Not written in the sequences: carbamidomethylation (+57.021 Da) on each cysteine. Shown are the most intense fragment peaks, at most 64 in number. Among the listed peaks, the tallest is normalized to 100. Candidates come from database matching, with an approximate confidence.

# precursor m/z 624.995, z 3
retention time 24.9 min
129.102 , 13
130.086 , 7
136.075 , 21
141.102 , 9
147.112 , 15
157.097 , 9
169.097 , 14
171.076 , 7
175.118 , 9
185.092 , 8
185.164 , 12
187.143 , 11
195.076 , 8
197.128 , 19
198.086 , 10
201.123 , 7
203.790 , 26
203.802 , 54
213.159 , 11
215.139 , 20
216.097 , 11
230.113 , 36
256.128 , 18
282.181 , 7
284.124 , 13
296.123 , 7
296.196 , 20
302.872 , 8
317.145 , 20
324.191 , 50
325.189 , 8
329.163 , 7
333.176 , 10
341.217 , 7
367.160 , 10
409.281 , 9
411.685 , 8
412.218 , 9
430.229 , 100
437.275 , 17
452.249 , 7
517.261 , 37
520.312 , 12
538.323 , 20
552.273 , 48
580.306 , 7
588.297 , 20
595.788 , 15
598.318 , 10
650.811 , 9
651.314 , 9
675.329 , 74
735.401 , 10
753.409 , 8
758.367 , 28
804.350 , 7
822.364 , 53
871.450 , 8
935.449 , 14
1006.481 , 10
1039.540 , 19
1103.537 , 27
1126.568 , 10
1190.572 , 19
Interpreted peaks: 430.229 (y4) | 675.329 (y7) | 822.364 (y8) | 324.191 (b3-NH3) | 552.273 (y11^2) | 517.261 (y5) | 230.113 (internal-TQ) | 758.367 (y15-NH3^2) | 1103.537 (y11) | 538.323 (b5-NH3) | 317.145 (internal-TQS) | 215.139 (internal-LT) | 588.297 (y6) | 1039.540 (y11-CH4SO) | 197.128 (internal-LT-H2O) | 1190.572 (y12) | 256.128 (internal-SPA) | 437.275 (b4-NH3) | 595.788 (y12^2) | 147.112 (y1) | 169.097 (internal-PA) | 935.449 (y9) | 129.102 (y1-H2O) | 284.124 (internal-PGE) | 185.164 (internal-IV-CO) | 187.143 (internal-LT-CO) | 216.097 (internal-QS) | 213.159 (internal-IV) | 1006.481 (y10) | 333.176 (y3) | 1126.568 (y12-CH4SO) | 198.086 (internal-QS-H2O) | 651.314 (y13-H2O^2 iso1) | 141.102 (internal-PA-CO) | 412.218 (y4-H2O) | 157.097 (internal-SP-CO) | 650.811 (y13-H2O^2) | 871.450 (y9-CH4SO) | 185.092 (internal-SP) | 753.409 (b7-NH3) | 411.685 (y8^2) | 804.350 (y8-H2O) | 329.163 (y7-H2O^2) | 282.181 (internal-PAI) | 130.086 (y1-NH3) | 341.217 (b3)
Putative IDs:
1. QIVLTQSPAIM[Oxidation]SASPGEK - likely
2. QIVLTQSPALM[Oxidation]SASPGEK - long shot
The sequence fits with Ile and with Leu.
Observed mass: 1871.963 Da

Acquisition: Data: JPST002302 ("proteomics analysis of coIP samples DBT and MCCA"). Origin (species): Mus musculus. Sample details: treatment: IgG control pull-down. The digesting enzyme was trypsin. Which instrument and fragmentation? Q Exactive and HCD.